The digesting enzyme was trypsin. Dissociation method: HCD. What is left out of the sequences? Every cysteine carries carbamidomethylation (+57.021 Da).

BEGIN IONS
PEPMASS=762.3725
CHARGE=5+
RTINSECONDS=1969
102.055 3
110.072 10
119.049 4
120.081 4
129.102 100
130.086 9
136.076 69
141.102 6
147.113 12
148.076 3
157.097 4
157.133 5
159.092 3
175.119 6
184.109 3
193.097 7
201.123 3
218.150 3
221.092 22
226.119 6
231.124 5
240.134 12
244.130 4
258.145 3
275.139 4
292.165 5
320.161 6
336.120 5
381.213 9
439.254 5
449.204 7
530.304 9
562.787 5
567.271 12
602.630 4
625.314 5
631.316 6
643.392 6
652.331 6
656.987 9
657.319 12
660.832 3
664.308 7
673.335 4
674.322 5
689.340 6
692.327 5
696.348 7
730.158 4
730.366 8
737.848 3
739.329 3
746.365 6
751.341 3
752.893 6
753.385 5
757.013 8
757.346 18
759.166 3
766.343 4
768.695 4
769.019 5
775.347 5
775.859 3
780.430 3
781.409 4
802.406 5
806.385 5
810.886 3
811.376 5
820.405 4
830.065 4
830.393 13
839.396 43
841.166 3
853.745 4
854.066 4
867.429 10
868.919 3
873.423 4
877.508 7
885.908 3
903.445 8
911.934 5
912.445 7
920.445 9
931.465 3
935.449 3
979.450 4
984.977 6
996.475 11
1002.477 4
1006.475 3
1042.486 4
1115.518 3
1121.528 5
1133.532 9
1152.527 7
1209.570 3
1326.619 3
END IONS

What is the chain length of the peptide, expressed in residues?
A total of 32 residues.

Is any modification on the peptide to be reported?
No reportable modification.

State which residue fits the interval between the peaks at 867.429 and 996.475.
The gap comes to 129.046. The residue that fits is glutamate (E), residue mass 129.043.

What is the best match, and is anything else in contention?
YGVEKDKWDKAALGYDYKGETEKHESQRDYAK
Estimated probability: 0.99

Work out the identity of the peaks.
imm(E) at 102.055 | imm(H) at 110.072 | y1-H2O at 129.102 | y1-NH3 at 130.086 | imm(Y) at 136.076 | y1 at 147.113 | int(GV) at 157.097 | imm(W) at 159.092 | a2 at 193.097 | y2-NH3 at 201.123 | y2 at 218.150 | b2 at 221.092 | int(EK-H2O) at 240.134 | int(KD) at 244.130 | int(EK) at 258.145 | a3 at 292.165 | b3 at 320.161 | int(GYD) at 336.120 | y3 at 381.213 | b4 at 449.204 | y9^2 at 567.271 | y15^3 at 602.630 | b10^2 at 625.314 | y10^2 at 631.316 | y16^3 at 656.987 | y16^3 M+1 at 657.319 | b11^2 at 660.832 | b6-H2O at 674.322 | b6 at 692.327 | b12^2 at 696.348 | y12-NH3^2 at 737.848 | y12^2 at 746.365 | b13^2 at 752.893 | y19^3 at 768.695 | b14^2 at 781.409 | b7-H2O at 802.406 | y20^3 at 806.385 | y13^2 at 810.886 | y21^3 at 830.065 | y14-H2O^2 at 830.393 | y14^2 at 839.396 | y22^3 at 853.745 | y7 at 867.429 | y15^2 at 903.445 | b16-NH3^2 at 911.934 | b16^2 at 920.445 | y8-NH3 at 979.450 | y16^2 at 984.977 | y8 at 996.475 | y17^2 at 1042.486 | y9-H2O at 1115.518 | b9 at 1121.528 | y9 at 1133.532 | y19^2 at 1152.527 | b21^2 at 1209.570

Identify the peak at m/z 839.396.
For m/z 839.396, the assignment is y14^2: the last 14 residues (GETEKHESQRDYAK), charge 2+.

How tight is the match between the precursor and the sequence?
Calculation gives m/z 762.3708, hence an error of +2.2 ppm.

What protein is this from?
Hematopoietic lineage cell-specific protein (HCLS1, P14317), residues 161 to 192.

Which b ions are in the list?
b2, b3, b4, b6, b9, b10, b11, b12, b13, b14, b16 and b21.